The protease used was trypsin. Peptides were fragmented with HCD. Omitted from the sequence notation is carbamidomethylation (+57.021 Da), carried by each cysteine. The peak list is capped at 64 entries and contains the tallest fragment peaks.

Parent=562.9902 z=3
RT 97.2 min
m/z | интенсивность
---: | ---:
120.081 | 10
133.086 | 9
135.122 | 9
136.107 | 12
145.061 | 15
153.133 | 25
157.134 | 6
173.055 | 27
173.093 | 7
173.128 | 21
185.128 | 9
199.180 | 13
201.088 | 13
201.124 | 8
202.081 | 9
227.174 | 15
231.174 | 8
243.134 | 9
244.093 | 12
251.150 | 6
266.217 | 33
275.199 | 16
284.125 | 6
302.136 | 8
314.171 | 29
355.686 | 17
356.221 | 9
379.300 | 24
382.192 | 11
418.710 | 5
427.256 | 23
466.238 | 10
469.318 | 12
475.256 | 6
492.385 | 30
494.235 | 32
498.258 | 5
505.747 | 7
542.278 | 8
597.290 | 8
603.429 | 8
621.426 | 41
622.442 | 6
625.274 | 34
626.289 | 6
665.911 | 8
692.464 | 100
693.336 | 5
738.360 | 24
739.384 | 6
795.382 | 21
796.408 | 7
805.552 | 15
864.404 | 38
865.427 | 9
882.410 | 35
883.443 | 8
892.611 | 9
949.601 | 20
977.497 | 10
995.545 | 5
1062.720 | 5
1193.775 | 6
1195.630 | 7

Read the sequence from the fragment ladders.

Since the precursor at m/z 562.9902 has charge 3+, its neutral mass is 1685.949 Da.

From the C-terminus, the y series, with water plus one proton (19.018) as its origin:
y1 153.133: +134.115 = K(+6.02)
y2 266.217: +113.084 = L/I
y3 379.300: +113.083 = L/I
y4 492.385: +113.085 = L/I
y5 621.426: +129.041 = E
y6 692.464: +71.038 = A
y7 805.552: +113.088 = L/I
y9 949.601: +144.049 = a gap that could be G + S
MH+ minus the last y ion: 737.36 = a gap, not read here

Beginning at a proton (1.007), read the b ions from the N-terminus:
b2 173.055: +172.048 = a gap that could be D + G
b3 244.093: +71.038 = A
b5 494.235: +250.142 = a gap that could be H + L/I
b6 625.274: +131.039 = M
b7 738.360: +113.086 = L/I
b8 795.382: +57.022 = G
b9 882.410: +87.028 = S

Partial sequence: [gap 172.048]A[gap 250.142]MLGSLAELLLK(+6). L stands for leucine or isoleucine, which have the same mass.

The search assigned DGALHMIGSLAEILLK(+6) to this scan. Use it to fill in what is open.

- DG: calculated 172.048, observed 172.048
- LH: calculated 250.143, observed 250.142
Whole peptide: calculated 1685.948 Da, measured 1685.949.

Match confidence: 99%
Peak identities: y1 153.13, y2 266.22, y3 379.30, y4 492.39, y5 621.43, y6 692.46, y7 805.55, y9 949.60, b2 173.06, b3 244.09, b5 494.24, b6 625.27, b7 738.36, b8 795.38, b9 882.41, b10++ 498.26, y1-H2O 135.12, y1-NH3 136.11, b9-H2O 864.40, b10-H2O 977.50, a2 145.06, a5 466.24, a6 597.29, internal AL-CO 157.13, internal AE-CO 173.09, internal SL-CO 173.13, internal AL 185.13, internal IL-CO 199.18, internal AE 201.09, internal SL 201.12, internal IL 227.17, internal EI 243.13, internal LH 251.15, internal LAE 314.17, internal EIL 356.22, internal LHM 382.19, internal LAEI 427.26